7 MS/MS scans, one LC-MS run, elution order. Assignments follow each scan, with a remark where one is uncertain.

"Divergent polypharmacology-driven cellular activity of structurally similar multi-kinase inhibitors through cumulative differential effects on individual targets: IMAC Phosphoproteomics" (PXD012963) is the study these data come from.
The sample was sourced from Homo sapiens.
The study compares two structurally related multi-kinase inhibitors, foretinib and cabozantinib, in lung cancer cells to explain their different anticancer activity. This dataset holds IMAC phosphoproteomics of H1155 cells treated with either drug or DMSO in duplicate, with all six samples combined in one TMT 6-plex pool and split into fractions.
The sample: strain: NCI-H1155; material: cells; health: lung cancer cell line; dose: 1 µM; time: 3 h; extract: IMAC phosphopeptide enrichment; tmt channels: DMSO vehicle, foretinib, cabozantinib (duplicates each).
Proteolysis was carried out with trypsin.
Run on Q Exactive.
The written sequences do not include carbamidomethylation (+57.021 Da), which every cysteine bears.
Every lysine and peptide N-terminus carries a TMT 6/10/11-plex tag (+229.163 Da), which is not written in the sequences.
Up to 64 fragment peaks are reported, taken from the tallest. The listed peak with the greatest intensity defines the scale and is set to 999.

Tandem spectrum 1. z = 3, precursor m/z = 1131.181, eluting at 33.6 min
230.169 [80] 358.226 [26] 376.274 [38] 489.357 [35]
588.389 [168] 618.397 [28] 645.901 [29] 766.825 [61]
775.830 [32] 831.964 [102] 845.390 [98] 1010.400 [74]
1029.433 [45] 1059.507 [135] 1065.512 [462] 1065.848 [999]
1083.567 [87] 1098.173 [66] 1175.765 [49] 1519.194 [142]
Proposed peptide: QNGSNDS[+79.9663]DRYS[+79.9663]DNEEDSKIELK picked at isotope +1
Match confidence: 70%
Also possible: QNGSNDS[+79.9663]DRY[+79.9663]SDNEEDSKIELK picked at isotope +1 (10%)
Peak identities for the leading candidate: 230.169 (whole tag), 358.226 (b1), 376.274 (y1), 489.357 (y2), 588.389 (y6^2), 618.397 (y3), 645.901 (y7^2), 831.964 (y10^2), 845.390 (b6), 1029.433 (b8-H3PO4), 1083.567 (y14-H3PO4^2), 1175.765 (y6)

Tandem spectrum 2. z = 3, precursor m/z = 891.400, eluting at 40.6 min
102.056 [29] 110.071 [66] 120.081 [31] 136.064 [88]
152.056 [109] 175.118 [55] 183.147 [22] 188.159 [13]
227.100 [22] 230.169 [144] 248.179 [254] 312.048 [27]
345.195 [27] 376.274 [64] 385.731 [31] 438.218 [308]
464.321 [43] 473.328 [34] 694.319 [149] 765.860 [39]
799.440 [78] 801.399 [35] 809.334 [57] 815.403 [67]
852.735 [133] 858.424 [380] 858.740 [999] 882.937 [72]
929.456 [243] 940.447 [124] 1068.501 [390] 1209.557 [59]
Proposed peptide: DSFDDRGPSLNPVLDYDHGS[+79.9663]R picked at isotope +1
Match confidence: 90%
Matched intensity: 40%
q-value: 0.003
Peak identities: 110.071 (H immonium), 120.081 (F immonium), 175.118 (y1), 230.169 (whole tag), 345.195 (b1), 438.218 (y4-H3PO4), 694.319 (b4), 815.403 (b13^2), 882.937 (y16-H3PO4^2), 929.456 (b15^2), 940.447 (y17-H3PO4^2), 1068.501 (b17^2)

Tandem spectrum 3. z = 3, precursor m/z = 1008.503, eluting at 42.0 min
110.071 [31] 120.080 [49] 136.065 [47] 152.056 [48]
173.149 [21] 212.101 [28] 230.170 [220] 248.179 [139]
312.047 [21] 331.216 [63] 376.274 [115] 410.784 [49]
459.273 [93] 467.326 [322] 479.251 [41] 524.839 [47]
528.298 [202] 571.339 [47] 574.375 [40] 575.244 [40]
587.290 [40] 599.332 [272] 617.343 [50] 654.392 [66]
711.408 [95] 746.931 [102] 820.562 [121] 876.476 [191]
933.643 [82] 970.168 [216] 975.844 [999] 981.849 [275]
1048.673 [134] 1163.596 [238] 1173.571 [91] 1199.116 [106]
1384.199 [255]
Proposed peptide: TQS[+79.9663]APNFTDMQANCVDISKK picked at isotope +1
Match confidence: 95%
Matched intensity: 55%
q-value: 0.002
Peak identities: 120.080 (F immonium), 212.101 (internal-PN), 230.170 (whole tag), 331.216 (b1), 376.274 (y1), 410.784 (y3^2), 459.273 (b2), 467.326 (y4^2), 524.839 (y5^2), 528.298 (b3-H3PO4), 574.375 (y6^2), 575.244 (internal-PNFTD), 599.332 (b4-H3PO4), 654.392 (y7^2), 711.408 (y8^2), 746.931 (y9^2), 820.562 (y3), 876.476 (y11^2), 933.643 (y4), 1048.673 (y5), 1163.596 (y16^2), 1173.571 (b9-H3PO4), 1199.116 (y17^2)

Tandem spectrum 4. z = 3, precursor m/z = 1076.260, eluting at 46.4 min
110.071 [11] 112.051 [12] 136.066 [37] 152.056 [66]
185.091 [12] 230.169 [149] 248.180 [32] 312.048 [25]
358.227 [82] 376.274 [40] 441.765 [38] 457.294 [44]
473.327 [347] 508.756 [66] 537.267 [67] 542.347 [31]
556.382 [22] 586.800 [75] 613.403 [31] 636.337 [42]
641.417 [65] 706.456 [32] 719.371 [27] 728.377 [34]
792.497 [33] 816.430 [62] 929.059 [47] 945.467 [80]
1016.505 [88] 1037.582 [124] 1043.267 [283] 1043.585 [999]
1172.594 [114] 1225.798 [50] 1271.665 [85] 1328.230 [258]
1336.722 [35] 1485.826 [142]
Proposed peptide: QVETEEAGVVTTATASVNLKVS[+79.9663]PK picked at isotope +1
Match confidence: 99%
Matched intensity: 51%
Peak identities: 230.169 (whole tag), 358.227 (b1), 376.274 (y1), 457.294 (b2), 473.327 (y2), 542.347 (y3-H3PO4), 556.382 (y6-H3PO4^2), 613.403 (y7-H3PO4^2), 641.417 (y4-H3PO4), 706.456 (y9-H3PO4^2), 792.497 (y11-H3PO4^2), 816.430 (b5), 929.059 (y14-H3PO4^2), 945.467 (b6), 1016.505 (b7), 1043.267 (prec-H3PO4^3), 1172.594 (b9), 1225.798 (y7-H3PO4), 1271.665 (b10), 1328.230 (b22-H3PO4^2)

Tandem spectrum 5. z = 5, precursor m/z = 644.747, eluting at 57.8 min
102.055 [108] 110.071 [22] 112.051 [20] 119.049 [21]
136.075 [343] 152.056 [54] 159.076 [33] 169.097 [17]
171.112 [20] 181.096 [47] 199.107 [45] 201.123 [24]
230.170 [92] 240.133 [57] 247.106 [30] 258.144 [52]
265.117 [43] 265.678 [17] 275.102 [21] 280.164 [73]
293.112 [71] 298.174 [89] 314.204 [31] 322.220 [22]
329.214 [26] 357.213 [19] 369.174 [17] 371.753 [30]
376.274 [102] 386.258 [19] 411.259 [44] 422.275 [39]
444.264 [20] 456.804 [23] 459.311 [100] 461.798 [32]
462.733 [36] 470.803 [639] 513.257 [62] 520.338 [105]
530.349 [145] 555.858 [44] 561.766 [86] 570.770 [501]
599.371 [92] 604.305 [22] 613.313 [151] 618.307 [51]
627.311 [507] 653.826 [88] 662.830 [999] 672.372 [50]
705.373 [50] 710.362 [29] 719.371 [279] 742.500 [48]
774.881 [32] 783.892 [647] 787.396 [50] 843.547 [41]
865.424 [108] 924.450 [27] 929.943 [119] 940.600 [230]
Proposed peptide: VDIDDHTDLAIEYEVSAVPTVLAM[+15.9949]K picked at isotope +1
Match confidence: 99%
Matched intensity: 79%
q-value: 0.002
Peak identities: 102.055 (E immonium), 110.071 (H immonium), 136.075 (Y immonium), 159.076 (internal-SA), 171.112 (internal-AV), 181.096 (internal-PT-H2O), 199.107 (internal-PT), 201.123 (internal-TV), 230.170 (whole tag), 240.133 (internal-VSA-H2O), 258.144 (internal-VSA), 265.117 (internal-EY-CO), 275.102 (internal-EY-H2O), 280.164 (internal-VPT-H2O), 293.112 (internal-EY), 298.174 (internal-VPT), 314.204 (internal-TVL), 357.213 (internal-VSAV), 376.274 (y1), 411.259 (internal-PTVL), 444.264 (b2), 459.311 (y2-CH4SO), 462.733 (b6^2), 513.257 (b7^2), 530.349 (y3-CH4SO), 561.766 (b8-H2O^2), 570.770 (b8^2), 618.307 (b9-H2O^2), 627.311 (b9^2), 653.826 (b10-H2O^2), 662.830 (b10^2), 672.372 (b4), 710.362 (b11-H2O^2), 719.371 (b11^2), 742.500 (y5-CH4SO), 774.881 (b12-H2O^2), 783.892 (b12^2), 787.396 (b5), 843.547 (y6-CH4SO), 865.424 (b13^2), 924.450 (b6), 929.943 (b14^2), 940.600 (y7-CH4SO)

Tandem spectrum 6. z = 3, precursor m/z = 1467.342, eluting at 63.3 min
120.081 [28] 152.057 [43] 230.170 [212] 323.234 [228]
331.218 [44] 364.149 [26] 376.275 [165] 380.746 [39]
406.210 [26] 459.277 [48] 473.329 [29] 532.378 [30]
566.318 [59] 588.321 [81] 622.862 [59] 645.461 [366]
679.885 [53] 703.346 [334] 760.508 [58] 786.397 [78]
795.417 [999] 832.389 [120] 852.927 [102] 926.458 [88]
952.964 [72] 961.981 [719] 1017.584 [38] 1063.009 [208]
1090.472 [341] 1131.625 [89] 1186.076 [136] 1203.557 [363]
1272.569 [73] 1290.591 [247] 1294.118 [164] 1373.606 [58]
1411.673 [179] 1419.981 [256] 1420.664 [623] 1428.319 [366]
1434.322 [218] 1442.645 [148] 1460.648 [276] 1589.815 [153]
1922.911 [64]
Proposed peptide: TQEDEEEISTS[+79.9663]PGVSEFVSDAFDACNLNQEDLRK picked at isotope +2
Match confidence: 90%
Also possible: TQEDEEEIST[+79.9663]SPGVSEFVSDAFDACNLNQEDLRK picked at isotope +2 (5%)
Matched intensity: 76%
Peak identities for the leading candidate: 120.081 (F immonium), 230.170 (whole tag), 323.234 (y3^2), 331.218 (b1), 364.149 (internal-SEF), 376.275 (y1), 380.746 (y4^2), 459.277 (b2), 532.378 (y2), 566.318 (y7^2), 588.321 (b3), 622.862 (y8^2), 645.461 (y3), 679.885 (y9^2), 703.346 (b4), 795.417 (y11^2), 832.389 (b5), 852.927 (y12^2), 926.458 (y13^2), 952.964 (y14-H2O^2), 961.981 (y14^2), 1017.584 (y6), 1063.009 (y16^2), 1090.472 (b7), 1131.625 (y7), 1186.076 (y18^2), 1203.557 (b8), 1272.569 (b9-H2O), 1290.591 (b9), 1294.118 (y20^2), 1373.606 (b10-H2O), 1411.673 (y23-H2O^2), 1460.648 (prec-H2O^3), 1589.815 (y11)

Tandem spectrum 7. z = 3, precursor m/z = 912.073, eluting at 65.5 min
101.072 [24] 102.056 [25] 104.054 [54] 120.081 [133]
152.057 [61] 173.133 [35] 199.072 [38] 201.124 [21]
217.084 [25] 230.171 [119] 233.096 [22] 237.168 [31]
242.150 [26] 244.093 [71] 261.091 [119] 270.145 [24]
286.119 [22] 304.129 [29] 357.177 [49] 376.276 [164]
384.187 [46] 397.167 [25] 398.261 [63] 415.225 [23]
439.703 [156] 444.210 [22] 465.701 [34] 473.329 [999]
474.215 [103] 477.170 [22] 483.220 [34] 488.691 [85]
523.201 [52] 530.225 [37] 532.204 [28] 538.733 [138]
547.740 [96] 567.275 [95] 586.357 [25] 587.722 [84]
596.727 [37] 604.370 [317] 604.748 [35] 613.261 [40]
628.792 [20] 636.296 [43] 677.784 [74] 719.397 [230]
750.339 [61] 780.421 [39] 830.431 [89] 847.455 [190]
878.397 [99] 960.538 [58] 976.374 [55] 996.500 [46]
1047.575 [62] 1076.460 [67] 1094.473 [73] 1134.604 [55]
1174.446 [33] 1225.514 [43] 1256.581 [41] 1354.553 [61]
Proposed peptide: S[+79.9663]VAS[+79.9663]NQSEMEFSSLQDMPK picked at isotope +1
Match confidence: 99%
Matched intensity: 71%
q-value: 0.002
Peak identities: 101.072 (Q immonium), 102.056 (E immonium), 104.054 (M immonium), 120.081 (F immonium), 199.072 (internal-SE-H2O), 201.124 (internal-SL), 217.084 (internal-SE), 230.171 (whole tag), 233.096 (internal-EM-CO), 237.168 (y2^2), 242.150 (internal-LQ), 244.093 (internal-QD), 261.091 (internal-EM), 357.177 (internal-LQD), 376.276 (y1), 397.167 (b1), 398.261 (b2-H3PO4), 415.225 (y5-H2O^2), 444.210 (internal-SLQD), 473.329 (y2), 567.275 (b3), 586.357 (y3-H2O), 604.370 (y3), 636.296 (b4-H3PO4), 719.397 (y4), 750.339 (b5-H3PO4), 830.431 (y5-NH3), 847.455 (y5), 878.397 (b6-H3PO4), 960.538 (y6), 976.374 (b6), 1047.575 (y7), 1094.473 (b8-H3PO4), 1134.604 (y8), 1174.446 (b8-H2O), 1225.514 (b9-H3PO4), 1354.553 (b10-H3PO4)